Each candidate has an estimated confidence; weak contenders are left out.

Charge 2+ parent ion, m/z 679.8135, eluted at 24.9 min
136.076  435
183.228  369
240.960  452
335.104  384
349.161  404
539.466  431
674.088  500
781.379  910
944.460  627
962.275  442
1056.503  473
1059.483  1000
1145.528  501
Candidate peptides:
1) DAIDYGELSGYR, 90%
Modified residues: none
Monoisotopic mass: 1357.6150 Da
Precursor mass error: -1.9 ppm
Bond coverage: 3 of 11
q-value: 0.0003
Organism: Eubacterium maltosivorans
Precursor neutral mass: 1357.612 Da
Labelled peaks: Y immonium 136.076, y7 781.379, y8 944.460, y9 1059.483

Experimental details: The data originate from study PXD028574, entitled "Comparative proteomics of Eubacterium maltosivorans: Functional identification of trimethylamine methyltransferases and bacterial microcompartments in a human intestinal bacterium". Sample origin: Eubacterium maltosivorans. Experimental condition: material: cells; medium: basal medium with 2.5 g/L peptone and 2.5 g/L yeast extract; treatment: carnitine; dose: 20 mM; time: late exponential phase. The digestion used trypsin. The instrument was Orbitrap Exploris 480, and the fragmentation method was HCD.